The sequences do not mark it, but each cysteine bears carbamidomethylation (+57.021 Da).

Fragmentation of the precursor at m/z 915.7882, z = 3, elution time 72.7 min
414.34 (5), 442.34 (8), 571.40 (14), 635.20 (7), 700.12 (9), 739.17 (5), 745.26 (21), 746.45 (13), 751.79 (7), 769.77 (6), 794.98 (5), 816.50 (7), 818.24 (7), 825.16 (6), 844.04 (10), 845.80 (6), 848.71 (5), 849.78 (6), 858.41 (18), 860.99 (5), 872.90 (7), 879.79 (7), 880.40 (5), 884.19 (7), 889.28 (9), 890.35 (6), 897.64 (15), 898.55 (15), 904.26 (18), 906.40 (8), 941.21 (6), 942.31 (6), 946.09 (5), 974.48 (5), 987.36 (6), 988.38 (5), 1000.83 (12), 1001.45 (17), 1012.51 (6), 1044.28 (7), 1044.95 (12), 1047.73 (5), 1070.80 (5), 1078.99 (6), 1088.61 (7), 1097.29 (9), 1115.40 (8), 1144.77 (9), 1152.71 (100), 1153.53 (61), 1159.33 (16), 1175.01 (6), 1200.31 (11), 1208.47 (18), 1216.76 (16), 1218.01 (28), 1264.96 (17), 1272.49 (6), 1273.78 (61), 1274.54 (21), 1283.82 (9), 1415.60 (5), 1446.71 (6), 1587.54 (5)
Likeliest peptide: AQLEPLQQHLQESQQEISSMQMR(+6.02), probability 0.99
Molecular formula: C107[13C]6H187N35O40S2
Calculated monoisotopic mass: 2744.3317 Da
Mass error: +4.0 ppm
Precursor neutral mass: 2744.343 Da
Interpreted peaks: b_4 442.34, y_4 571.40, y_6 745.26, b_13++ 751.79, y_7 858.41, y_16-H2O++ 974.48, y_8 987.36, y_8 M+1 988.38, b_17++ 1001.45, b_18++ 1044.95, y_17++ 1047.73, y_9 1115.40, b_20-H2O++ 1144.77, y_19++ 1152.71, b_21++ 1218.01, y_21-H2O++ or y_21-NH3++ 1264.96, y_21++ 1273.78, b_12 1415.60, y_13 1587.54

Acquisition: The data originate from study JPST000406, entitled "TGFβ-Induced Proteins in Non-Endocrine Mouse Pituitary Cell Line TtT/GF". The analysed material came from Mus musculus. Conditions of this sample: strain: TtT/GF; material: cultured cells; silac mix: vehicle (light) and SB431542 TGFβ receptor I inhibitor (heavy); fraction: fraction 5. The digesting enzyme was trypsin. Analysis was carried out on LTQ Orbitrap. Fragment m/z values are accurate only to about 0.5.